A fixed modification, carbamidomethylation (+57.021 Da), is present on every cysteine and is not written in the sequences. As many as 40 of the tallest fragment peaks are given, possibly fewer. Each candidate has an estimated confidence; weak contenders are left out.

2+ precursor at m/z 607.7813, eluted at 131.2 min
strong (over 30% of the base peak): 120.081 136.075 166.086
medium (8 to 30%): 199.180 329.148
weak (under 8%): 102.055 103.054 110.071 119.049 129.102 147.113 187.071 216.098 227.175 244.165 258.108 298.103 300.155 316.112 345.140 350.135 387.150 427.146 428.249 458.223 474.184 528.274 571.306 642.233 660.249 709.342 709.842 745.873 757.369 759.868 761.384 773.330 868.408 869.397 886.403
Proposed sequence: LLSQEEGEYF [almost certain, 99%]
Mods: none
Chemical formula: C55H79N11O20
Theoretical neutral mass: 1213.5503 Da
Precursor mass error: -1.8 ppm
Explained intensity: 83%
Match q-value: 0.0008
Protein: Protein kinase C beta type (PRKCB, P05771)
Residues: 277-286
Protein's organism: Homo sapiens
Peptide ends: one end was not made by the enzyme
Peak assignments:
| m/z | ion |
|---|---|
| 166.086 | y1 +F |
| 329.148 | y2 +Y |
| 227.175 | b2 +LL |
| 571.306 | b5 +SQE |
| 757.369 | b7 +EG |
| 868.408 | b8-H2O |
| 199.180 | a2 |
| 187.071 | internal EG |
| 216.098 | internal SQ |
| 258.108 | internal QE |
| 298.103 | internal EEG-H2O |
| 316.112 | internal EEG |
| 345.140 | internal SQE |
| 350.135 | internal GEY |
| 387.150 | internal QEE |
| 458.223 | internal LSQE |
| 474.184 | internal SQEE |
| 102.055 | immonium E |
| 120.081 | immonium F |
| 136.075 | immonium Y |

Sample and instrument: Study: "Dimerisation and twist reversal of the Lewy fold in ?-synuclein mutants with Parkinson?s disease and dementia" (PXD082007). Source organism: Homo sapiens. The sample: material: brain; extract: sarkosyl-insoluble fraction; method: label-free LC-MS/MS, Q Exactive Plus. The proteins underwent trypsin digestion. The peptide ions were fragmented by HCD.